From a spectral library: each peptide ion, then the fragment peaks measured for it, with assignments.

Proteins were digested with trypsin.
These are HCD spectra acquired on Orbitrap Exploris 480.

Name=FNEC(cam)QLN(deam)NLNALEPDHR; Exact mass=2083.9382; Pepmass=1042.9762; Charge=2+
Peak	M/Z	relative abundance	assignment
1	120.081	165	imm F
2	136.075	264
3	175.118	199	y1
4	226.118	227
5	243.109	65
6	244.093	56	int NE
7	249.159	303
8	258.144	51
9	262.118	184	b2
10	275.172	59
11	277.154	242
12	289.096	72	int C(cam)Q
13	312.177	904	y2
14	348.191	49
15	354.212	56
16	372.223	1000
17	391.161	168	b3
18	474.233	51
19	482.271	113
20	483.252	138
21	500.282	112
22	524.256	931	y4
23	551.191	83	b4
24	630.291	52
25	635.290	50	y5-H2O
26	647.314	53	y11^2+
27	653.299	326	y5
28	663.345	167
29	679.248	90	b5
30	759.329	56
31	766.383	206	y6
32	776.372	52
33	791.404	163
34	792.319	62
35	837.420	194	y7
36	904.496	128
37	907.358	83	b7
38	951.461	344	y8
39	1017.440	51
40	1034.461	192	parent-NH3^2+
41	1051.553	142
42	1052.558	158
43	1064.545	144	y9
44	1117.464	53	b9-NH3
45	1134.485	86	b9
46	1178.589	278	y10
47	1181.608	160
48	1276.593	68	y11-NH3
49	1292.635	75
50	1293.616	420	y11
51	1302.545	53	b11-NH3
52	1308.654	80
53	1309.663	160
54	1406.700	226	y12
55	1422.676	51
56	1437.692	78
57	1438.699	206
58	1517.737	52	y13-NH3
59	1534.754	83	y13
60	1549.728	56
61	1566.756	75
62	1694.798	60	y14
63	1737.828	100
64	1808.850	83
Conf.: 99%

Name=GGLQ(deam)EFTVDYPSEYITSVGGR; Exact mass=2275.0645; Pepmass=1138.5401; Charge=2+
Peak	M/Z	relative abundance	assignment
1	120.081	35	imm F
2	126.506	26
3	129.102	33
4	129.511	40
5	136.076	40	imm Y
6	160.411	28
7	171.113	26	int GL
8	175.119	63	y1
9	200.139	23	a3
10	226.119	28
11	228.134	97	b3
12	232.140	25	y2
13	243.134	49	int LQ(deam)
14	249.123	38	int FT
15	259.092	66	int Q(deam)E
16	289.162	182	y3
17	312.155	26
18	329.181	56	a4
19	339.166	34	b4-H2O
20	357.177	106	b4
21	360.155	34
22	372.176	44	int LQ(deam)E
23	388.229	37	y4
24	406.160	46	int Q(deam)EF
25	440.213	32
26	458.228	40	a5
27	459.224	32
28	468.209	40	b5-H2O
29	475.261	71	y5
30	486.218	87	b5
31	489.197	39
32	539.282	25
33	569.258	39
34	570.251	29
35	576.310	157	y6
36	587.278	43
37	588.267	48
38	605.292	55	a6
39	615.278	32	b6-H2O
40	633.288	78	b6
41	668.323	41
42	689.392	59	y7
43	698.317	28
44	706.340	31	a7
45	716.322	83	b7-H2O
46	734.332	69	b7
47	815.393	85	b8-H2O
48	833.405	31	b8
49	852.457	90	y8
50	930.420	37	b9-H2O
51	948.426	32	b9
52	981.497	40	y9
53	1056.521	30
54	1068.529	54	y10
55	1093.484	35	b10-H2O
56	1111.486	25	b10
57	1165.582	1000	y11
58	1310.638	27	y12-H2O
59	1328.646	456	y12
60	1443.672	769	y13
61	1542.745	276	y14
62	1643.791	349	y15
63	1790.854	150	y16
64	1919.906	36	y17
Conf.: 99%

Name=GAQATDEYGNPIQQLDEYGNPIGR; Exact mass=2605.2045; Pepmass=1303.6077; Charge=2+
Peak	M/Z	relative abundance	assignment
1	110.071	47
2	129.066	64	b2
3	175.119	103	y1
4	183.149	56
5	226.118	44
6	232.140	355	y2
7	257.124	150	b3
8	283.140	43
9	328.161	95	b4
10	411.198	40	b5-H2O
11	429.209	70	b5
12	442.276	488	y4
13	458.297	58
14	526.223	70	b6-H2O
15	556.319	75	y5
16	580.219	38
17	613.340	294	y6
18	638.247	37
19	641.374	41
20	655.267	90	b7-H2O
21	673.276	123	b7
22	775.396	67
23	776.403	203	y7
24	818.330	74	b8-H2O
25	836.344	86	b8
26	879.349	42
27	888.434	50
28	893.356	47	b9
29	905.447	219	y8
30	962.384	57
31	989.395	48	b10-H2O
32	990.386	83	b10-NH3
33	1007.398	96	b10
34	1020.473	243	y9
35	1133.553	202	y10
36	1158.545	44
37	1200.519	48	b12-NH3
38	1218.548	47
39	1231.573	37
40	1244.604	58
41	1261.617	202	y11
42	1262.616	225	y11 13C
43	1295.109	50
44	1295.592	64
45	1346.605	42
46	1372.665	126
47	1389.668	214	y12
48	1390.678	234	y12 13C
49	1391.662	95
50	1430.689	74
51	1503.779	46
52	1582.799	41
53	1583.782	104
54	1599.809	462	y14
55	1600.812	1000
56	1640.823	46
57	1713.846	68	y15
58	1714.861	152
59	1770.868	179	y16
60	1771.876	368	y16 13C
61	1933.936	60	y17
62	1934.934	167
63	2063.970	59
64	2179.009	63
Conf.: 99%

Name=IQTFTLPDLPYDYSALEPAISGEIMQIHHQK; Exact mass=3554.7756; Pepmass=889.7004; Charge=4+
Peak	M/Z	relative abundance	assignment
1	136.075	312	imm Y
2	169.097	182
3	213.087	278
4	217.133	170
5	233.128	149
6	242.150	291	b2
7	245.128	198
8	262.155	607
9	282.217	228
10	310.212	429
11	319.106	127
12	326.170	192	b3-NH3
13	330.217	378
14	332.160	138
15	376.149	364	int PYD
16	382.208	144
17	400.218	134
18	405.158	202
19	412.230	190	y3
20	422.185	357
21	434.203	130
22	445.244	134
23	450.270	213
24	468.281	367
25	486.271	233	int IMQI
26	490.247	246
27	525.212	350
28	542.238	213
29	543.222	278
30	549.291	176	y4
31	560.249	302
32	563.227	152
33	591.312	130	b5
34	593.273	289
35	599.354	174
36	600.313	151
37	610.300	314
38	611.285	171
39	628.311	708
40	686.385	212	b6-H2O
41	701.313	274	int PDLPYD
42	704.397	212	b6
43	774.450	246
44	794.916	1000	y14^2+
45	804.369	240
46	848.442	155
47	850.431	244	y15-H2O^2+
48	854.436	215
49	859.437	178	y15^2+
50	863.445	305
51	871.448	583
52	872.440	344
53	915.979	286	y16^2+
54	921.476	153	y7
55	951.504	160	y17^2+
56	967.592	324
57	995.010	231	y18^2+
58	1076.543	131	y19^2+
59	1082.617	140
60	1220.615	172	y10
61	1264.116	207	y22^2+
62	1307.648	502	y11
63	1373.738	434
64	1588.822	423	y14
Conf.: 99%